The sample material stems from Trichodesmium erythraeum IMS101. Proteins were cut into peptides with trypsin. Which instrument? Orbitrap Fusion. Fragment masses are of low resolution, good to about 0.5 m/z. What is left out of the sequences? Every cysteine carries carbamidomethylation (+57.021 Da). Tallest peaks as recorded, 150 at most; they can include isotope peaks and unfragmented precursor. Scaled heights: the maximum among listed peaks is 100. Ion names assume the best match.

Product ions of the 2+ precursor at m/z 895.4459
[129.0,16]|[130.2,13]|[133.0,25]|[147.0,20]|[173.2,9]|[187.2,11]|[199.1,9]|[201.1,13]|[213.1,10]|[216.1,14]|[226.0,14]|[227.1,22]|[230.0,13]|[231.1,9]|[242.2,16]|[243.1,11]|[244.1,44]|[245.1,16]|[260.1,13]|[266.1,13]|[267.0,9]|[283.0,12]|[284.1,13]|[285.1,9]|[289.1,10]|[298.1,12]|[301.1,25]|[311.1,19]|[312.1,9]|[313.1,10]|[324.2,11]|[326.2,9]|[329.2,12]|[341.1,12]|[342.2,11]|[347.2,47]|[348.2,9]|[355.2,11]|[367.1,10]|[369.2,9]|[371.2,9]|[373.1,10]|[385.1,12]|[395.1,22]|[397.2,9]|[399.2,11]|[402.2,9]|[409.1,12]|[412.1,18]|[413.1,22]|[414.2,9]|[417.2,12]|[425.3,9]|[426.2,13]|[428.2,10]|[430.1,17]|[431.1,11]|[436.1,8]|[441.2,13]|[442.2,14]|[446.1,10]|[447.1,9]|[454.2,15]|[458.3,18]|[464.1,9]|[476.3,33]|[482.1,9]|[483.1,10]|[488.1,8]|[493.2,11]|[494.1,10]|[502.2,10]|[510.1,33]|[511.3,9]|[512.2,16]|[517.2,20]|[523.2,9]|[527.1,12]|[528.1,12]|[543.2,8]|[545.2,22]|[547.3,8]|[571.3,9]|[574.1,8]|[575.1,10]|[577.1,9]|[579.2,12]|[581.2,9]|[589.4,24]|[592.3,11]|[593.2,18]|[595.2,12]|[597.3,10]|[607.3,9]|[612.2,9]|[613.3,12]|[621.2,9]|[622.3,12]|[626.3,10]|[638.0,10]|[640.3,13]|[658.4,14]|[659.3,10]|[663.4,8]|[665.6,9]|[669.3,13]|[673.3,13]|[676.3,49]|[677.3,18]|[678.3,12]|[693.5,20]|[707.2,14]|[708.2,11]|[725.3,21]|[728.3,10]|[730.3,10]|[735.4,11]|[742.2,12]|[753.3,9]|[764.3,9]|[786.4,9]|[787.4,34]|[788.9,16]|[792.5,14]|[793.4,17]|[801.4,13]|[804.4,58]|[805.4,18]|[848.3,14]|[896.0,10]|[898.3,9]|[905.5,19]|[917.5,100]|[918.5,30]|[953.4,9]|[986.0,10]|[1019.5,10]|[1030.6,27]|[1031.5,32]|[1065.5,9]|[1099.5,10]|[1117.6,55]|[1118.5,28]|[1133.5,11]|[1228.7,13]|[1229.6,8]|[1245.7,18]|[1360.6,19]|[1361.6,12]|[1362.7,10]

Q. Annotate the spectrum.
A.
ion	m/z
y8	917.5
y7	804.4
y10	1117.6
y6	676.3
y3	347.2
b2	244.1
y7-NH3	787.4
y4	476.3
y8 isotope	918.5
y10 isotope	1118.5
y9	1030.6
b3	301.1
y5	589.4
b2-NH3	227.1
b4-NH3	413.1
b5	545.2
y1	147.0
a5	517.2
y12	1360.6
y4-H2O	458.3
y6 isotope	677.3
y7 isotope	805.4
y11	1245.7
b4-H2O	412.1
b4	430.1
y2-H2O	242.2
b2-H2O	226.0
y6-H2O	658.4
a2	216.1
y2	260.1
b3-NH3	284.1
b6	673.3
y12 isotope	1361.6
b3-H2O	283.0
b5-NH3	528.1
b7-H2O	742.2
y3-H2O	329.2
b5-H2O	527.1
y5-H2O	571.3
a4	402.2
b4-NH3 isotope	414.2
y7-H2O	786.4

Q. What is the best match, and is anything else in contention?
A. DQGEDQSIIQSLESIK
Confidence: almost certain

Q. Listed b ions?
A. b2, b3, b4, b5 and b6.

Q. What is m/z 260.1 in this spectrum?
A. The peak at m/z 260.1 is the ion y2, which here means the last 2 residues (IK), charge 1+.